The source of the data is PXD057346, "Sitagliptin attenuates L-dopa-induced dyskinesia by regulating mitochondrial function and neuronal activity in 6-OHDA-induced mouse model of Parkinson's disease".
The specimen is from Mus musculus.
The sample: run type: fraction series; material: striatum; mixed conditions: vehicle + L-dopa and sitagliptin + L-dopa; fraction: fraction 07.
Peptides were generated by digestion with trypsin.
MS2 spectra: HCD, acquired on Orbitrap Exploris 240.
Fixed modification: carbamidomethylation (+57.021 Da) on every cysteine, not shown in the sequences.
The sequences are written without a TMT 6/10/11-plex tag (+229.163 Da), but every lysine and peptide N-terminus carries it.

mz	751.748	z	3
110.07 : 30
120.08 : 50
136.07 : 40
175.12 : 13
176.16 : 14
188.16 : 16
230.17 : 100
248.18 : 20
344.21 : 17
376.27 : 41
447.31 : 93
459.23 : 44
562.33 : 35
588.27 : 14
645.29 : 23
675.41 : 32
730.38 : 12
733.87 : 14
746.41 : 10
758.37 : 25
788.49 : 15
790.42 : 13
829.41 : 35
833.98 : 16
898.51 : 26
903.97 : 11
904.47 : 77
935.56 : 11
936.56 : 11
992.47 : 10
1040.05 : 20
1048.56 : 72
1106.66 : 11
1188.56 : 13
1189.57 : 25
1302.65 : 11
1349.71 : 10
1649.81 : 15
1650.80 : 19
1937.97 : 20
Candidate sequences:
#1 NDEGIAYRGLFIIDAK	0.99
Modified residues: only the fixed ones
Molecular formula: C97[13C]8H167N23[15N]2O29
Share of listed intensity explained: 58%
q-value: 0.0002
From protein: Peroxiredoxin-2 (Prdx2, Q61171)
Residues whose order the peaks leave open: R8-L10
Matched peaks: 120.08 (imm(F)), 136.07 (imm(Y)), 230.17 (whole tag), 344.21 (b1), 376.27 (y1), 447.31 (y2), 459.23 (b2), 562.33 (y3), 588.27 (b3), 645.29 (b4), 675.41 (y4), 730.38 (a5), 758.37 (b5), 788.49 (y5), 829.41 (b6), 903.97 (b14^2+), 935.56 (y6), 936.56 (y6 13C), 992.47 (b7), 1188.56 (b9-17)